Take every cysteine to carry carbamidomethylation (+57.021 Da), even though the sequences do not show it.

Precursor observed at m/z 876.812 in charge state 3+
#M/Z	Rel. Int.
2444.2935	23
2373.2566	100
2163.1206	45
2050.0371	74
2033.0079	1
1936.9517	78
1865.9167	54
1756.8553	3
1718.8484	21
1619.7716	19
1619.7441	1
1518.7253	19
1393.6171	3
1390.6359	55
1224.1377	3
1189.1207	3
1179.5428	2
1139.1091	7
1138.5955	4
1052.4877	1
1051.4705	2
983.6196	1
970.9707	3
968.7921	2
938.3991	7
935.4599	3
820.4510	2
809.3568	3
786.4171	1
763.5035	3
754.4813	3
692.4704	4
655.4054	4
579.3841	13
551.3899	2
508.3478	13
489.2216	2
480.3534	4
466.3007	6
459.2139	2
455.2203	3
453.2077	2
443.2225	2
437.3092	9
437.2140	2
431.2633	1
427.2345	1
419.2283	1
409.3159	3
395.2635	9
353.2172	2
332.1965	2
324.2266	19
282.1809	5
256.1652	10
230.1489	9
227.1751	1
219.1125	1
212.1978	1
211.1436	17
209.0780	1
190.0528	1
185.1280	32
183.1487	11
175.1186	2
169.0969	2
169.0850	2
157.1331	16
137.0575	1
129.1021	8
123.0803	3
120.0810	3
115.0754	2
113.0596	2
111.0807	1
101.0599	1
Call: no peptide assigned

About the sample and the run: Species listed for the study: Homo sapiens and Mus musculus. Recorded for this sample: method: HCD, Orbitrap MS/MS peak list (MaxQuant). Protein cleavage by trypsin. Peaks come from MaxQuant's processed lists, in which most multiply charged fragments are given as 1+.